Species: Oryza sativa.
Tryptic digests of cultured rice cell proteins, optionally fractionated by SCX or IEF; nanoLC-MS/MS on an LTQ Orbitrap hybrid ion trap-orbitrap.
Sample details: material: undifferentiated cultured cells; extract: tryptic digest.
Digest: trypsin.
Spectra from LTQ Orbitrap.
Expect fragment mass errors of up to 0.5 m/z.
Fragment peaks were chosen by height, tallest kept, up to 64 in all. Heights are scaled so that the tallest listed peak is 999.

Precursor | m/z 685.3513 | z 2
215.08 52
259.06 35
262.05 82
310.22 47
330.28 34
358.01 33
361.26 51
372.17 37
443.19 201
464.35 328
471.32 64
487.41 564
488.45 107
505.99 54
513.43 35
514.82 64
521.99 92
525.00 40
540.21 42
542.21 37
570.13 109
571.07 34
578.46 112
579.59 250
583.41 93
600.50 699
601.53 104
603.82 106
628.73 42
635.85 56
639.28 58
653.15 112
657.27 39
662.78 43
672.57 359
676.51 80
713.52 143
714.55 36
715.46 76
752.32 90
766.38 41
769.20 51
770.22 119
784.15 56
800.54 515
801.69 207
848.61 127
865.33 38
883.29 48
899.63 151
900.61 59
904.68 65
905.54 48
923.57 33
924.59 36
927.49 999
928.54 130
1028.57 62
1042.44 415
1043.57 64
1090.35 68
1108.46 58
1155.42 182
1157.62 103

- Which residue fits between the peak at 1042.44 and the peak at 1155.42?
  With a residue mass of 113.08, leucine or isoleucine (L/I) matches the gap of 112.98.

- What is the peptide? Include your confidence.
  ITIDPDDPAAVSR - 0.99

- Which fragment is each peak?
  262.05	y2
361.26	y3
600.50	y6
715.46	y7
927.49	y9
464.35	y9²⁺
1042.44	y10
521.99	y10²⁺
1155.42	y11
578.46	y11²⁺
628.73	y12²⁺
215.08	b2
443.19	b4
540.21	b5
770.22	b7
1108.46	b11
583.41	y6-NH3
310.22	b3-H2O
752.32	b7-H2O
676.51	parent-H2O²⁺
601.53	y6 iso1
928.54	y9 iso1
1043.57	y10 iso1

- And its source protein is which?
  ATP synthase (Os02g0131300, A3A2T4), residues 70 to 82.

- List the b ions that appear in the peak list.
  b2, b4, b5, b7 and b11.

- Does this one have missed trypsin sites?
  Missed cleavages: none.

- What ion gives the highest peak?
  mz=927.49; ion=y9; description=the last 9 residues (PDDPAAVSR), charge 1+